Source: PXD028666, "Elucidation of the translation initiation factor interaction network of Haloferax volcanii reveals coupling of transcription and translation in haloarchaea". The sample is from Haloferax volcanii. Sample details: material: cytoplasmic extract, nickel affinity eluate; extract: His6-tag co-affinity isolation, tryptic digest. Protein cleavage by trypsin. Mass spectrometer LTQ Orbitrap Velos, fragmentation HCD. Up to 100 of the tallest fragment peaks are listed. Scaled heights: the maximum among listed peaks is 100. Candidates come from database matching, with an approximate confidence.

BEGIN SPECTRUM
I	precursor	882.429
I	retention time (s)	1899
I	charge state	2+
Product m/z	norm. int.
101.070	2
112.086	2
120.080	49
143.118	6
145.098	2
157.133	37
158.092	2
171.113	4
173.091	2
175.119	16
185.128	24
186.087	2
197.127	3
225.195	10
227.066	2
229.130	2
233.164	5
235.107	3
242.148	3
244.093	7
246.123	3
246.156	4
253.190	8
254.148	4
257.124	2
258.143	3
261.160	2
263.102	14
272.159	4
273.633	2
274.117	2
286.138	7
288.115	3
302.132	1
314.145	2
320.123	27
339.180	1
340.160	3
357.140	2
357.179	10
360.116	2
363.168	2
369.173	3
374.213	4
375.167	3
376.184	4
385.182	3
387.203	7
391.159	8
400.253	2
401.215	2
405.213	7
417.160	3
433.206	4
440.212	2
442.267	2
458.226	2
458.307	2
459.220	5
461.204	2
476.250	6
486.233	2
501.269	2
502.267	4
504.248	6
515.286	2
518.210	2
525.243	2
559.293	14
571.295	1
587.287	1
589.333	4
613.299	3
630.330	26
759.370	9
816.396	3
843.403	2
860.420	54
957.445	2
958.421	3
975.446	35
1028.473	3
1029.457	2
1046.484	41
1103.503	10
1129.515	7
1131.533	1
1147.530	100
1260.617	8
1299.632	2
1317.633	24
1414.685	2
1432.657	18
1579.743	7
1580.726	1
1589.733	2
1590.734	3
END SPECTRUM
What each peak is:
| m/z | ion |
|---|---|
| 175.119 | y1 |
| 246.156 | y2 |
| 374.213 | y3 |
| 502.267 | y4 |
| 559.293 | y5 |
| 630.330 | y6 |
| 759.370 | y7 |
| 860.420 | y8 |
| 975.446 | y9 |
| 1046.484 | y10 |
| 1147.530 | y11 |
| 1260.617 | y12 |
| 1317.633 | y13 |
| 1432.657 | y14 |
| 1579.743 | y15 |
| 185.128 | b2 |
| 504.248 | b5 |
| 1589.733 | b16 |
| 158.092 | y1-NH3 |
| 229.130 | y2-NH3 |
| 613.299 | y6-NH3 |
| 957.445 | y9-H2O |
| 958.421 | y9-NH3 |
| 1028.473 | y10-H2O |
| 1029.457 | y10-NH3 |
| 1129.515 | y11-H2O |
| 1299.632 | y13-H2O |
| 486.233 | b5-H2O |
| 157.133 | a2 |
| 476.250 | a5 |
| 143.118 | int(GI-CO) |
| 145.098 | int(TA-CO) |
| 171.113 | int(GI) |
| 173.091 | int(TA) |
| 186.087 | int(GQ) |
| 233.164 | int(LF-CO) |
| 235.107 | int(FD-CO) |
| 254.148 | int(GIT-H2O) |
| 257.124 | int(QQ) |
| 261.160 | int(LF) |
| 263.102 | int(FD) |
| 272.159 | int(GIT) |
| 286.138 | int(DGI) |
| 302.132 | int(TEA) |
| 314.145 | int(GQQ) |
| 320.123 | int(FDG) |
| 376.184 | int(LFD) |
| 385.182 | int(AGQQ) |
| 417.160 | int(ADTE) |
| 433.206 | int(LFDG) |
| 101.070 | immonium Q |
| 112.086 | immonium R-NH3 |
| 120.080 | immonium F |
| 1590.734 | b16 13C |
Sequence: ALFDGITADTEAGQQAR
Est. probability: 99%
Modifications: none
Monoisotopic mass: 1762.8486 Da
Matched intensity: 81%
Bond coverage: 15 of 16
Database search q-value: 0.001
Neutral mass: 1762.843 Da
Order not fixed by the main ion series: A1-L2